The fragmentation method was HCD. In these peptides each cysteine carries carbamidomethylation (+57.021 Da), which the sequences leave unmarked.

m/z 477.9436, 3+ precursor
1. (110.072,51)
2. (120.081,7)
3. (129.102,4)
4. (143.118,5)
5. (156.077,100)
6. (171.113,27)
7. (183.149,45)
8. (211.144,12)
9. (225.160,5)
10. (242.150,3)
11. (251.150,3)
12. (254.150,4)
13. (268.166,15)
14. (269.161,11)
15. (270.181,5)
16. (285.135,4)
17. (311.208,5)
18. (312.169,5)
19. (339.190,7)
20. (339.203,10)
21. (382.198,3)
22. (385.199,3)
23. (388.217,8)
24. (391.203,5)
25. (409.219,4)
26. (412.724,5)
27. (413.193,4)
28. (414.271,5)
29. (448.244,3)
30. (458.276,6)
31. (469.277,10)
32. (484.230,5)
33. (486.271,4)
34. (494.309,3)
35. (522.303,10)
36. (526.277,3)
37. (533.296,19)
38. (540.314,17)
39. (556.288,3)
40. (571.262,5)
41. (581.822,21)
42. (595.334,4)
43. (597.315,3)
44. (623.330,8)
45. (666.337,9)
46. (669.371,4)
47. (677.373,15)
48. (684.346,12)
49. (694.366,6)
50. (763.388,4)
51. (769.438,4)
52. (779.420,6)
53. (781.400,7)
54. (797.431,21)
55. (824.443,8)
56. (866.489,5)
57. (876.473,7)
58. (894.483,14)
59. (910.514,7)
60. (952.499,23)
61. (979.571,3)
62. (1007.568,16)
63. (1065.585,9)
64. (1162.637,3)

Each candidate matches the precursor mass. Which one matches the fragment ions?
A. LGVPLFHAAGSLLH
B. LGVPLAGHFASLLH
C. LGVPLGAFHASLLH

It is C, LGVPLGAFHASLLH.

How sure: very high, 99%
Fragment assignments: 110.072 H immonium, 120.081 F immonium, 143.118 a2, 156.077 y1, 171.113 b2, 183.149 int(PL-CO), 211.144 int(PL), 242.150 int(LGA), 251.150 y2-H2O, 254.150 int(GVP), 268.166 int(PLG), 269.161 y2, 270.181 b3, 285.135 int(FH), 339.190 y6²⁺, 339.203 int(PLGA), 388.217 y11³⁺, 409.219 int(HASL), 412.724 y7²⁺, 413.193 int(GAFH), 448.244 y8²⁺, 469.277 y4, 486.271 int(PLGAF), 522.303 y5-H2O, 533.296 y10²⁺, 540.314 y5, 581.822 y11²⁺, 623.330 int(PLGAFH), 677.373 y6, 824.443 y7, 952.499 y9, 1065.585 y10, 1162.637 y11